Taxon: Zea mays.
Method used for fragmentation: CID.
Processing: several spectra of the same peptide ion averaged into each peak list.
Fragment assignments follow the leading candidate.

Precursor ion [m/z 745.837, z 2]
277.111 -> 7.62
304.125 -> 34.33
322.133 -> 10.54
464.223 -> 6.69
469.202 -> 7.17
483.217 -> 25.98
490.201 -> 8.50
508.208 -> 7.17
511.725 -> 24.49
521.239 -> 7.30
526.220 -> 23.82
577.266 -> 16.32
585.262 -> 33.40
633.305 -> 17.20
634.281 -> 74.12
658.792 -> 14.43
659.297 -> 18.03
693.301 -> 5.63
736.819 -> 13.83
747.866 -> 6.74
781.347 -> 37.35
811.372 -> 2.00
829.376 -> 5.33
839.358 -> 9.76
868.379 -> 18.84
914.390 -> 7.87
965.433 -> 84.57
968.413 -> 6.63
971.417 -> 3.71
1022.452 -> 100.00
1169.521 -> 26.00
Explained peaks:
- y7, 577.266
- y8 +G, 634.281
- y9 +F, 781.347
- y10 +S, 868.379
- y11 +P, 965.433
- y11 2+, 483.217
- y12 +G, 1022.452
- y12 2+, 511.725
- y13 +F, 1169.521
- y13 2+, 585.262
- y14 2+ +F, 658.792
- b3 +SSF, 322.133
- b4 +F, 469.202
- b5 +G, 526.220
- b9, 914.390
- b10 +G, 971.417
- y15-H2O 2+, 693.301
- b3-H2O, 304.125
- b5-H2O, 508.208
- b8-H2O, 839.358
- p-H2O 2+, 736.819
- y14 2+ 13C, 659.297
Matches:
* SSFFGPSFGGGGGSSR (0.99)
Modified residues: none | Share of listed intensity explained: 90% | Order not shown by the fragments: G11-R16